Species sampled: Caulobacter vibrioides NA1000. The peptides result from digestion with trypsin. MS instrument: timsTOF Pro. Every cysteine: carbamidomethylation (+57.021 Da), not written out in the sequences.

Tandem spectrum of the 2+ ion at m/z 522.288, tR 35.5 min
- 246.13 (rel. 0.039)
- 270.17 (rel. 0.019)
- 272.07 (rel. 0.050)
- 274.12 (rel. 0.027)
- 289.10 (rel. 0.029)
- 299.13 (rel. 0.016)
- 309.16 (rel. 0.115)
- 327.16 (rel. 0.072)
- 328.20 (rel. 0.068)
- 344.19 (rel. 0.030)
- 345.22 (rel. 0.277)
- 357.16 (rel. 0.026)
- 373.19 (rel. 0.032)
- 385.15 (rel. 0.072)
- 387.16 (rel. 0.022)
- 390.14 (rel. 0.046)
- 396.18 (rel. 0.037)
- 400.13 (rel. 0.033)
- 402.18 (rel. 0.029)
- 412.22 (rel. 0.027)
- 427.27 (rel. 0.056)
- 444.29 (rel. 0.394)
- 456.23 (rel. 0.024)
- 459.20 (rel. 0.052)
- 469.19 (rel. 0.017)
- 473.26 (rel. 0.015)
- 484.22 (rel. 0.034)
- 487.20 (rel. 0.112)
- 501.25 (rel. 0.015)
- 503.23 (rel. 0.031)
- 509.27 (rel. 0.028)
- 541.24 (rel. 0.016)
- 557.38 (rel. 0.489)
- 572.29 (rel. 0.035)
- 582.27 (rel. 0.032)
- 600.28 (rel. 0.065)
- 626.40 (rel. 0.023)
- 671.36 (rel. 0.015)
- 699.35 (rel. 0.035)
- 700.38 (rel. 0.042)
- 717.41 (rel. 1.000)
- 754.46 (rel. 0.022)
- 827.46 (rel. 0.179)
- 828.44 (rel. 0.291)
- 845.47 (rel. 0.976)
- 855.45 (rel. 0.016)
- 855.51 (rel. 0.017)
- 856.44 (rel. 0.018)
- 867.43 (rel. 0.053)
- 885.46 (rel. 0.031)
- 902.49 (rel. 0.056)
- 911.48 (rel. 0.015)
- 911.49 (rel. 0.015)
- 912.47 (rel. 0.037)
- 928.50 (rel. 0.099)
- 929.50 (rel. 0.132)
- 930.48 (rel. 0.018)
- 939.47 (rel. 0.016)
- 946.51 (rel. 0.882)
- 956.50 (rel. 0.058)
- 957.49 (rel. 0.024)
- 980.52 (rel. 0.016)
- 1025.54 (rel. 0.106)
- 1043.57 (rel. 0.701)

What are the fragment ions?
y3+: 345.22
y4+: 444.29
y5+: 557.38
y6+: 717.41
y7+: 845.47
y8+: 946.51
b3+: 327.16
b4+: 487.20
b5+: 600.28
b6+: 699.35
y3-NH3+: 328.20
y4-NH3+: 427.27
y6-NH3+: 700.38
y7-NH3+: 828.44
y8-H2O+: 928.50
b3-H2O+: 309.16
b4-H2O+: 469.19
b5-H2O+: 582.27
a5+: 572.29
a6+: 671.36
prec+: 1043.57
int(CL-CO): 246.13
int(CL): 274.12
int(QC): 289.10
int(CLV): 373.19
int(TQC): 390.14
int(QCL): 402.18
int(QCLV): 501.25

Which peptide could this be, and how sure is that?
PTQCLVGLR
Probability correct: 0.99

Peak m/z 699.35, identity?
The peak at m/z 699.35 comes from b6+, that is, the first 6 residues (PTQCLV), charge 1+.